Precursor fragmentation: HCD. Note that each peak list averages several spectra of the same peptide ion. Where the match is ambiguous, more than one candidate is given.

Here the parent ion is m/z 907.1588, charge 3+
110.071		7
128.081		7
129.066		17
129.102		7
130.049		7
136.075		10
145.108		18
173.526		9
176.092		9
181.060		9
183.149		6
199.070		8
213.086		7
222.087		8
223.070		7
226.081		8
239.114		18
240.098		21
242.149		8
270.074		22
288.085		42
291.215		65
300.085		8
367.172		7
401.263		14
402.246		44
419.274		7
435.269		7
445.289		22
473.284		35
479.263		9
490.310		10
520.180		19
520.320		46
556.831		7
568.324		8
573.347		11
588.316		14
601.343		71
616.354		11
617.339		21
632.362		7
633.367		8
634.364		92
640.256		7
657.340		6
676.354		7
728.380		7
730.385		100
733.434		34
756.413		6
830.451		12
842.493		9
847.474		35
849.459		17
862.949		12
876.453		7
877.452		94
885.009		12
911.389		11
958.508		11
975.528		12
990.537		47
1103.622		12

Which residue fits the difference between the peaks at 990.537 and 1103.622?
The residue matching the gap of 113.085 is leucine or isoleucine (L/I), residue mass 113.084.

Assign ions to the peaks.
291.22 -> y1; 419.27 -> y2; 520.32 -> y3; 634.36 -> y4; 733.43 -> y5; 847.47 -> y6; 975.53 -> y7; 473.28 -> b3; 601.34 -> b4; 730.39 -> b5; 877.45 -> b6; 990.54 -> b7; 1103.62 -> b8; 401.26 -> y2-H2O; 402.25 -> y2-NH3; 616.35 -> y4-H2O; 617.34 -> y4-NH3; 830.45 -> y6-NH3; 958.51 -> y7-NH3; 479.26 -> y7-H2O++; 445.29 -> a3; 573.35 -> a4; 849.46 -> a6; 242.15 -> LQ internal; 145.11 -> whole tag

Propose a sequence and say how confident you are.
{"[iTRAQ4plex]-TNLQEFLLQQQSGLQNVNTQK[iTRAQ4plex]": "confident"}

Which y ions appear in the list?
y1, y2, y3, y4, y5, y6 and y7.

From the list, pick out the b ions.
b3, b4, b5, b6, b7 and b8.

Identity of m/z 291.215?
m/z: 291.215 | Ion: y1 | Description: the last residue (K), charge 1+